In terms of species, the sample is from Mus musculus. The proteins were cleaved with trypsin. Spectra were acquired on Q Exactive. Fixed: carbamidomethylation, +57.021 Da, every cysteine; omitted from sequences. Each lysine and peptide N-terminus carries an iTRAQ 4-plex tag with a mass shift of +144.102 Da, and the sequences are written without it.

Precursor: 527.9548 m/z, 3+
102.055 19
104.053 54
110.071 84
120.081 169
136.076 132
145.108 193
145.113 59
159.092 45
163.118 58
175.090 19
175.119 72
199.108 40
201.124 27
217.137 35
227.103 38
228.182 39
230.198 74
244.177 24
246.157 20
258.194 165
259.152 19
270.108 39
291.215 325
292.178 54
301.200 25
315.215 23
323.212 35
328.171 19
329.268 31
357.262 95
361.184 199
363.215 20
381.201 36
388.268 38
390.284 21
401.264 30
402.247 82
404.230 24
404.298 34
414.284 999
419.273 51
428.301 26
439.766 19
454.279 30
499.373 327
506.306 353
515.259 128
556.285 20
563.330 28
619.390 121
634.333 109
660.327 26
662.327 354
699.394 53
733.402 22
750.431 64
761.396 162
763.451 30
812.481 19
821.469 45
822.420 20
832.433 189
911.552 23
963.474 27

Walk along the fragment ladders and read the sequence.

The neutral mass of the precursor (m/z 527.9548, 3+) is 1580.843 Da.

y series, read from the C-terminus, beginning at water plus a proton (19.018):
y1 291.215: +272.197 = K(+144.10)
y2 419.273: +128.058 = Q
y3 506.306: +87.033 = S
y4 619.390: +113.084 = L/I
y5 750.431: +131.041 = M
y6 821.469: +71.038 = A
Subtracting the last y ion from MH+: 760.38 = an unassigned stretch

With a proton (1.007) as the starting point, the b ladder from the N-terminus reads:
b1 246.157: +245.150 = T with the terminal +144.10
b2 361.184: +115.027 = D
b4 515.259: +154.075 = perhaps G + P (order unknown)
b5 662.327: +147.068 = F
b6 761.396: +99.069 = V
b7 832.433: +71.037 = A
b8 963.474: +131.041 = M

Combined: TD(154.075 Da)FVAMLSQK. These steps give only the mass of each gap. Each L may be isoleucine.

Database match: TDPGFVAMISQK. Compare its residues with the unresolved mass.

The gap of 154.075 is PG, calculated 154.074.
Calculated mass 1580.848 Da; observed 1580.843 Da.

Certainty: 0.99
Peak identities: 104.053 imm M, 120.081 imm F, 145.108 whole tag, 201.124 IS internal, 246.157 b1, 270.108 DPG internal, 291.215 y1, 361.184 b2, 401.264 y2-H2O, 402.247 y2-NH3, 419.273 y2, 506.306 y3, 515.259 b4, 619.390 y4, 634.333 a5, 662.327 b5, 733.402 y5-NH3, 750.431 y5, 761.396 b6, 821.469 y6, 832.433 b7, 963.474 b8